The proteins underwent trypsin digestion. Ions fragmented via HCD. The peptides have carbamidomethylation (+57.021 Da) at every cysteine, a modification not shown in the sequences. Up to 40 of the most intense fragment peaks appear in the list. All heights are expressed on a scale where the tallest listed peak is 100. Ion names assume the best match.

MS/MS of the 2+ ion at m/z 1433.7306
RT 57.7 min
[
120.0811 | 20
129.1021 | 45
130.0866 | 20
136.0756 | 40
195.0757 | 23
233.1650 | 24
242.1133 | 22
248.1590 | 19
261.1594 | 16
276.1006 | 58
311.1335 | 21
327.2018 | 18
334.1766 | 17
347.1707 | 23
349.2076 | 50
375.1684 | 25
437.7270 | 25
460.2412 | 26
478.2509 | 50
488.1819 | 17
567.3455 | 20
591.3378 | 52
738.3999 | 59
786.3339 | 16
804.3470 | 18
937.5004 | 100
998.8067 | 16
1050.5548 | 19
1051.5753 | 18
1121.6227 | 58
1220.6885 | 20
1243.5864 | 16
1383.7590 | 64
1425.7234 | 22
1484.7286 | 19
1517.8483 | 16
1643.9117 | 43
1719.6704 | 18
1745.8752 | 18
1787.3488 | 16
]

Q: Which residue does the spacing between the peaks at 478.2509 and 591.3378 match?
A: The residue matching the gap of 113.0869 is leucine or isoleucine (L/I), residue mass 113.0841.

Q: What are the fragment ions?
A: y2 +TK (248.1590), y3 +T (349.2076), y4 +E (478.2509), y5 +I (591.3378), y6 +F (738.3999), y8 +AQ (937.5004), y10 +AI (1121.6227), y11 +V (1220.6885), y12 +Y (1383.7590), y14 +FI (1643.9117), b3 +SGM (276.1006), b4 +V (375.1684), b8 (804.3470), b15 (1745.8752), y1-18 (129.1021), y1-17 (130.0866), y4-18 (460.2412), b8-18 (786.3339), int(FI-28) (233.1650), int(FI) (261.1594), int(YVA) (334.1766), int(AQF) (347.1707), F immonium (120.0811), Y immonium (136.0756)

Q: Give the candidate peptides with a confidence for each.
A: SGMVQTEAQYKFIYVAIAQFIETTK, probability 0.99